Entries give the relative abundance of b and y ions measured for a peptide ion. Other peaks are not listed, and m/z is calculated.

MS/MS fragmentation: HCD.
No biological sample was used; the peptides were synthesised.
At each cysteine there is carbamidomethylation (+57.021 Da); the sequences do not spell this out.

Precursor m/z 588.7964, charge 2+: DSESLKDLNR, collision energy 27
1) [175.119,13] [y1]
2) [203.066,15] [b2]
3) [289.162,7] [y2]
4) [323.188,4] [y5++]
5) [332.109,14] [b3]
6) [379.730,5] [y6++]
7) [402.246,42] [y3]
8) [419.141,20] [b4]
9) [423.246,52] [y7++]
10) [487.767,35] [y8++]
11) [517.273,52] [y4]
12) [531.283,100] [y9++]
13) [532.225,6] [b5]
14) [645.368,57] [y5]
15) [660.320,2] [b6]
16) [758.452,19] [y6]
17) [775.347,17] [b7]
18) [845.484,25] [y7]
19) [888.431,2] [b8]
20) [974.527,6] [y8]
21) [1002.474,3] [b9]

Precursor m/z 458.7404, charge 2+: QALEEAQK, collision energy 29
1) [147.113,96] [y1]
2) [200.103,92] [b2]
3) [475.251,25] [y4]
4) [604.294,68] [y5]
5) [717.378,100] [y6]

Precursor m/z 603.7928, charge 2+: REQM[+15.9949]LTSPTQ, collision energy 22
1) [147.076,34] [y1]
2) [248.124,3] [y2]
3) [345.177,87] [y3]
4) [414.210,5] [b3]
5) [432.209,36] [y4]
6) [480.234,1] [b8++]
7) [530.758,7] [b9++]
8) [533.257,7] [y5]
9) [561.245,4] [b4]
10) [646.341,3] [y6]
11) [674.329,13] [b5]
12) [775.377,39] [b6]
13) [793.376,1] [y7]
14) [862.409,100] [b7]
15) [1060.509,34] [b9]

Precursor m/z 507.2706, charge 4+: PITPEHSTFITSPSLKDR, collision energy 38
1) [175.119,69] [y1]
2) [211.144,41] [b2]
3) [290.146,14] [y2]
4) [309.682,3] [y5++]
5) [312.192,24] [b3]
6) [338.177,17] [b6++]
7) [358.208,52] [y6++]
8) [381.693,7] [b7++]
9) [401.725,10] [y7++]
10) [418.241,29] [y3]
11) [432.217,9] [b8++]
12) [505.751,3] [b9++]
13) [531.325,28] [y4]
14) [538.287,9] [b5]
15) [618.357,65] [y5]
16) [715.410,100] [y6]
17) [802.442,41] [y7]
18) [809.415,2] [y14++]
19) [903.489,56] [y8]
20) [1010.494,4] [b9]
21) [1016.573,9] [y9]
22) [1163.642,3] [y10]

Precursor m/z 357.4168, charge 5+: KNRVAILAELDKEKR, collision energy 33
1) [152.111,1] [y2++]
2) [175.119,57] [y1]
3) [200.127,2] [b3++]
4) [249.661,4] [b4++]
5) [263.492,2] [y6+++]
6) [280.679,39] [y4++]
7) [285.180,39] [b5++]
8) [303.214,65] [y2]
9) [330.186,5] [y8+++]
10) [338.193,54] [y5++]
11) [341.722,100] [b6++]
12) [394.735,56] [y6++]
13) [398.264,22] [b7++]
14) [399.246,6] [b3]
15) [432.257,51] [y3]
16) [433.782,5] [b8++]
17) [459.256,21] [y7++]
18) [494.775,28] [y8++]
19) [498.315,6] [b4]
20) [551.317,1] [y9++]
21) [552.325,18] [y14+++]
22) [560.352,38] [y4]
23) [569.352,43] [b5]
24) [675.378,50] [y5]
25) [682.436,32] [b6]
26) [788.462,10] [y6]
27) [795.520,2] [b7]
28) [866.557,1] [b8]
29) [917.505,2] [y7]

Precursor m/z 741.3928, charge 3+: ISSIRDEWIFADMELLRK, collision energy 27
1) [147.113,10] [y1]
2) [201.123,5] [b2]
3) [303.214,10] [y2]
4) [395.236,27] [y6++]
5) [416.298,11] [y3]
6) [452.750,15] [y7++]
7) [488.268,16] [y8++]
8) [494.248,27] [b8++]
9) [529.382,23] [y4]
10) [550.790,31] [b9++]
11) [557.341,3] [b5]
12) [561.802,60] [y9++]
13) [618.344,15] [y10++]
14) [624.325,16] [b10++]
15) [658.425,30] [y5]
16) [659.843,5] [b11++]
17) [672.367,4] [b6]
18) [711.384,3] [y11++]
19) [717.357,26] [b12++]
20) [789.465,36] [y6]
21) [801.410,21] [b7]
22) [904.492,72] [y7]
23) [975.529,81] [y8]
24) [987.489,100] [b8]
25) [1011.527,18] [y16++]
26) [1038.533,17] [b17++]
27) [1055.043,24] [y17++]
28) [1100.573,85] [b9]
29) [1122.598,84] [y9]
30) [1235.682,4] [y10]
31) [1247.642,12] [b10]
32) [1433.706,15] [b12]